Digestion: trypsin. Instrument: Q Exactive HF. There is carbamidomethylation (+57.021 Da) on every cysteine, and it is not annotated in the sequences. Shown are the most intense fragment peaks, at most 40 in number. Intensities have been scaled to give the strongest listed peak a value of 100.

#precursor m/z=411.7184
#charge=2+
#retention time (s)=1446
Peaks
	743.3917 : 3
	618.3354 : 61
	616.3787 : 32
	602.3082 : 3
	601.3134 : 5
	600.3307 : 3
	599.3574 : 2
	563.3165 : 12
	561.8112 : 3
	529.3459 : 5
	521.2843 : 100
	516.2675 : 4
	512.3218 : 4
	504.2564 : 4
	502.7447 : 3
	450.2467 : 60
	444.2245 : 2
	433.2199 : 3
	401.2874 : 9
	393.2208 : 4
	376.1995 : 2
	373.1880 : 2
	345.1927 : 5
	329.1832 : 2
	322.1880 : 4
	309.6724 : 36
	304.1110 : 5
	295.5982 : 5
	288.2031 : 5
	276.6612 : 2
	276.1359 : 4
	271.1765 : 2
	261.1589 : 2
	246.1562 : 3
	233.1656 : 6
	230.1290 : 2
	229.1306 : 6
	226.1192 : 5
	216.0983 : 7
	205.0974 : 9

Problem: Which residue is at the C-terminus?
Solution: Arginine [R].

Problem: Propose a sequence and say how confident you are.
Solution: GFPAGFAR, probability 99%

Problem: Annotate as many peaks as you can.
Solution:
205.0974,b2+
226.1192,int(PAG)
229.1306,y2-NH3+
246.1562,y2+
276.1359,int(AGF)
309.6724,y6++
345.1927,a4+
373.1880,b4+
376.1995,y3-NH3+
393.2208,y3+
433.2199,y4-NH3+
444.2245,int(PAGFA)
450.2467,y4+
504.2564,y5-NH3+
521.2843,y5+
601.3134,y6-NH3+
618.3354,y6+